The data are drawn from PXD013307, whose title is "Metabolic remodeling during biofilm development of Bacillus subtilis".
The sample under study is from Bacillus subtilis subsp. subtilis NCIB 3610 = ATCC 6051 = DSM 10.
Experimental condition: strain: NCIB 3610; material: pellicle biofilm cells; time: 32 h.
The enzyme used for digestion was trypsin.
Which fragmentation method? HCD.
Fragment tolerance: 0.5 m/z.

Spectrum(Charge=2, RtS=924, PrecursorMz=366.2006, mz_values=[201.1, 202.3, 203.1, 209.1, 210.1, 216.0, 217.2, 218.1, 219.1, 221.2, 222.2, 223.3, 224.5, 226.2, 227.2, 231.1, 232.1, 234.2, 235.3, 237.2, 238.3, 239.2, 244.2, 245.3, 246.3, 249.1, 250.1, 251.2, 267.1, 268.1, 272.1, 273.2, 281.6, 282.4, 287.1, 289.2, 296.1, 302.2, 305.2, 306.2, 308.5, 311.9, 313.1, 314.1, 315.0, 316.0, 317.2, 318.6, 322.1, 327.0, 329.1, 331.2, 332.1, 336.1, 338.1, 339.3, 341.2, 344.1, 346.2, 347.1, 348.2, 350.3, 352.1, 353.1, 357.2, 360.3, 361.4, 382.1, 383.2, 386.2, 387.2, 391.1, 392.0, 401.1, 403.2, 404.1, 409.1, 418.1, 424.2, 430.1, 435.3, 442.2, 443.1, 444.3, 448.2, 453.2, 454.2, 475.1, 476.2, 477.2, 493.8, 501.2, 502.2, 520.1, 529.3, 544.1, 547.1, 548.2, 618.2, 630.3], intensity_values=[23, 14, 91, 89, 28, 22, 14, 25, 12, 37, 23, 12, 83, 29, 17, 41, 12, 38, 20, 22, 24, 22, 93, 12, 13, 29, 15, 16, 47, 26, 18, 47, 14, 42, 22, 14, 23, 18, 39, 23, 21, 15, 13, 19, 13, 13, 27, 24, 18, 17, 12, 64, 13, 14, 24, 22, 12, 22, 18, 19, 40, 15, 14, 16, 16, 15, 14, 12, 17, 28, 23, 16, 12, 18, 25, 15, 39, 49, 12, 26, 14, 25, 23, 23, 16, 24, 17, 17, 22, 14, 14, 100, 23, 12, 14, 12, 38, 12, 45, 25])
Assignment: TEAVSPK
How sure: 0.90
Alternatives: none found
PTMs: none
Elemental formula: C31H54N8O12
Error: +0.7 ppm
Matched intensity: 21%
Bond coverage: 5 of 6
Observed mass: 730.387 Da
Interpreted peaks: 203.1 [a2], 226.2 [y2-H2O], 231.1 [b2], 244.2 [y2], 302.2 [b3], 331.2 [y3], 357.2 [prec-H2O++], 383.2 [b4-H2O], 401.1 [b4], 501.2 [y5], 502.2 [y5 isotope], 630.3 [y6]